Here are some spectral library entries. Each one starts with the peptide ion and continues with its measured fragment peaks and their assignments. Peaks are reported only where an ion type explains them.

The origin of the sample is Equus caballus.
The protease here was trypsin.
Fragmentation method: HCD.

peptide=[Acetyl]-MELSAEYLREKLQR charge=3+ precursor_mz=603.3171
146.063:28% (a1)
158.092:3% (y1-NH3)
159.076:6% (int(SA))
173.092:3% (int(AE-CO))
173.128:6% (int(LS-CO))
174.058:38% (b1)
175.119:32% (y1)
183.112:4% (int(LS-H2O))
201.087:4% (int(AE))
201.123:8% (int(LS))
215.139:16% (int(EL-CO))
225.122:5% (int(EL-H2O))
243.132:4% (int(EL))
288.117:5% (int(SAE))
303.100:24% (b2)
303.176:3% (y2)
416.261:5% (y3)
471.796:4% (y7++)
544.358:8% (y4)
544.813:5% (y8-NH3++)
553.327:22% (y8++)
608.841:3% (y9-H2O++)
609.341:4% (y9-NH3++)
617.848:18% (y9++)
644.858:6% (y10-NH3++)
653.368:33% (y10++)
673.398:7% (y5)
687.871:3% (y11-H2O++)
688.373:16% (y11-NH3++)
696.882:100% (y11++)
744.423:5% (y12-H2O++)
744.911:7% (y12-NH3++)
753.425:56% (y12++)
808.940:14% (y13-H2O++)
809.442:16% (y13-H2O++ iso1)
812.476:5% (y6-NH3)
817.946:47% (y13++)
925.555:4% (y7-NH3)
1088.612:4% (y8-NH3)
1288.703:3% (y10-NH3)
Confidence: confident, 99%

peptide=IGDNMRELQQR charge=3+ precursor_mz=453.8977
143.118:5% (a2)
158.092:23% (y1-NH3)
175.119:100% (y1)
286.152:31% (y2-NH3)
431.234:6% (y3)
537.779:36% (y8++)
544.318:6% (y4)
623.801:98% (y10++)
673.361:13% (y5)
812.436:10% (y6-NH3)
Confidence: confident, 99%

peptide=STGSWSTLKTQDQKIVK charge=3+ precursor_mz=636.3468
147.113:47% (y1)
159.092:100% (imm. W)
161.092:59% (a2)
171.077:46% (b2-H2O)
189.087:59% (b2)
228.097:33% (b3-H2O)
228.170:8% (y2-H2O)
246.181:37% (y2)
315.128:8% (b4-H2O)
359.264:9% (y3)
694.909:16% (y12++)
858.493:9% (y7)
859.971:7% (y15++)
860.478:8% (y15++ iso1)
959.557:46% (y8)
1087.649:26% (y9)
1200.726:8% (y10)
Confidence: confident, 99%

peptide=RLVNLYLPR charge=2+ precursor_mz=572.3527
157.108:24% (y1-H2O)
158.093:23% (y1-NH3)
175.119:100% (y1)
183.149:39% (int(LP-CO))
211.145:18% (int(LP))
214.119:6% (int(VN))
253.167:18% (b2-NH3)
254.162:7% (y2-H2O)
255.145:93% (y2-NH3)
272.171:31% (y2)
327.204:7% (int(LVN))
385.259:7% (y3)
466.279:6% (b4-NH3)
483.307:20% (b4)
548.322:6% (y4)
563.840:97% (precursor-NH3++)
568.395:19% (a5)
579.364:14% (b5-NH3)
596.387:50% (b5)
661.406:7% (y5)
731.458:24% (a6)
742.429:20% (b6-NH3)
759.451:57% (b6)
775.445:28% (y6)
844.544:52% (a7)
855.517:6% (b7-NH3)
872.538:43% (b7)
874.518:42% (y7)
969.586:6% (b8)
970.588:6% (y8-NH3)
987.599:40% (y8)
Confidence: confident, 99%